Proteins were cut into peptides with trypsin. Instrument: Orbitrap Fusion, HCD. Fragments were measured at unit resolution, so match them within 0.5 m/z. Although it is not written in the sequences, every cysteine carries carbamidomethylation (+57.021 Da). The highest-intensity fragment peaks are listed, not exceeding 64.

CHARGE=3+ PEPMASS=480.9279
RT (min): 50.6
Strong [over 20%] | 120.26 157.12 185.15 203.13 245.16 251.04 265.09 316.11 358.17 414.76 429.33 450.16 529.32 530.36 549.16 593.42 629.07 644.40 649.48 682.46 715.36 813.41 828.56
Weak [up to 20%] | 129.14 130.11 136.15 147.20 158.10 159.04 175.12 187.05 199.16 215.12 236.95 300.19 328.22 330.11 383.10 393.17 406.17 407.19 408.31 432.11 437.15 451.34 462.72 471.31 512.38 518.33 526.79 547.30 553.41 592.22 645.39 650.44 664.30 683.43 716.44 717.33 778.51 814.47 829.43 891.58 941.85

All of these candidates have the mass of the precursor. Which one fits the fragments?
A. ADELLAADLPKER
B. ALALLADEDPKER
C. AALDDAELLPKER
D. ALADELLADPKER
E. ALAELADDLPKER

Answer: D

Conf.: 0.99
Annotation:
529.32	y4
157.12	a2 or y1-18
629.07	y11(2+)
715.36	y6
185.15	b2
828.56	y7
593.42	y10(2+)
358.17	y6(2+)
644.40	y5
530.36	y4 13C
414.76	y7(2+)
716.44	y6 13C
471.31	y8(2+)
175.12	y1
829.43	y7 13C
645.39	y5 13C